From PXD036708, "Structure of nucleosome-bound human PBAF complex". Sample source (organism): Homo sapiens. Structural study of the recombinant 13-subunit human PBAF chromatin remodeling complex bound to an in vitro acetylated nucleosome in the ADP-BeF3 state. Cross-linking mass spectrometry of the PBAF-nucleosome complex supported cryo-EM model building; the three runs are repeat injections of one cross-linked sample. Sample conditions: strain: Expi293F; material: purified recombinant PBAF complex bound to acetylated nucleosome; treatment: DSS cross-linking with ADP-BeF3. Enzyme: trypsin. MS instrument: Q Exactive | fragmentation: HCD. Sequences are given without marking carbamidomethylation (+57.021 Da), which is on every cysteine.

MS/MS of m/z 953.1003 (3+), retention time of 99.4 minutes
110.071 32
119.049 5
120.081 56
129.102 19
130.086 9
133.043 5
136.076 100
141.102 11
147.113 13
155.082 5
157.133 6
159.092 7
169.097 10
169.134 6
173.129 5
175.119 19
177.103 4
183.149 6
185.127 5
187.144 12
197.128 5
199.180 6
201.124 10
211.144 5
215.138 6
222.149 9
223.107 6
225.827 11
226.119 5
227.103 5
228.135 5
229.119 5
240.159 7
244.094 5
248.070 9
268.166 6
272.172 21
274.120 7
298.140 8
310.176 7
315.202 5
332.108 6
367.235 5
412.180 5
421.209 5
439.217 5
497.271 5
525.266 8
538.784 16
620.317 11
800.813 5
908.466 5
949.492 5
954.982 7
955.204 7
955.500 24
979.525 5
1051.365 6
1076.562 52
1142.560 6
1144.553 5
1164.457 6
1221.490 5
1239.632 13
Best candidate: RSCETSSQDLGFSYYPAENLIEYK (confidence 0.90)
Bond coverage: 6 of 23
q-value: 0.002
Species: Homo sapiens
Neutral mass: 2856.279 Da
Explained peaks:
147.113	y1
310.176	y2
439.217	y3
908.466	y7
1076.562	y9
538.784	y9²⁺
1239.632	y10
620.317	y10²⁺
129.102	y1-H2O
130.086	y1-NH3
421.209	y3-H2O
141.102	int(PA-CO)
169.097	int(PA)
201.124	int(DL-CO)
228.135	int(NL)
229.119	int(DL)
244.094	int(QD)
248.070	int(SC)
298.140	int(PAE)
412.180	int(PAEN)
525.266	int(PAENL)
120.081	Imm-F
133.043	Imm-C(cam)
136.076	Imm-Y